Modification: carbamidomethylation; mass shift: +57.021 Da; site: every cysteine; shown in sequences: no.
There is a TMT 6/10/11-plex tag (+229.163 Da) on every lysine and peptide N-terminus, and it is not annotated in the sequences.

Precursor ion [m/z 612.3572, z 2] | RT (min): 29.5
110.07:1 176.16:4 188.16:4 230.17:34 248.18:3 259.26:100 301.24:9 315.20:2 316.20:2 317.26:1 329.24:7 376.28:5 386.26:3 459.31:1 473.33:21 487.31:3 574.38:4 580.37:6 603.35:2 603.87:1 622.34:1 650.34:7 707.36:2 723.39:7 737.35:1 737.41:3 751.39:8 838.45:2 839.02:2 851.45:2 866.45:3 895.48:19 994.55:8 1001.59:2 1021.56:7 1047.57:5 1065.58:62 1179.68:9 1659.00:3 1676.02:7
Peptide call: VGTM(+31.99)TPK
Posterior probability: 0.90
Modified residues: dioxidation on M4; Chemical formula: C47[13C]8H96N10[15N]2O16S; Share of listed intensity explained: 37%; Backbone bonds with an ion: 6 of 6; Protein match: Small ribosomal subunit protein uS12 (rpsL, P21472); Organism: Bacillus subtilis; Order not shown by the fragments: none
Explained peaks: 376.28 [y(1) +K], 473.33 [y(2) +P], 574.38 [y(3) +T], 737.41 [y(4) +M(+31.99)], 838.45 [y(5) +T], 895.48 [y(6) +G], 329.24 [b(1) +V], 386.26 [b(2) +G], 487.31 [b(3) +T], 650.34 [b(4) +M(+31.99)], 751.39 [b(5) +T], 301.24 [a(1)], 459.31 [a(3)], 622.34 [a(4)], 723.39 [a(5)], 603.35 [precursor-H2O(2+)], 230.17 [cleaved tag]

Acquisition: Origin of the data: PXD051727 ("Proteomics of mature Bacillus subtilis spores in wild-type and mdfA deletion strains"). Species: Bacillus subtilis PY79. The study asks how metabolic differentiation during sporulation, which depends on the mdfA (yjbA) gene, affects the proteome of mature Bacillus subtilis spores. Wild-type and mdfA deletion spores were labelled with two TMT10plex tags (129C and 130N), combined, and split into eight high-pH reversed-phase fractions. Proteolytic enzyme: trypsin. Note that the instrument was Orbitrap Fusion.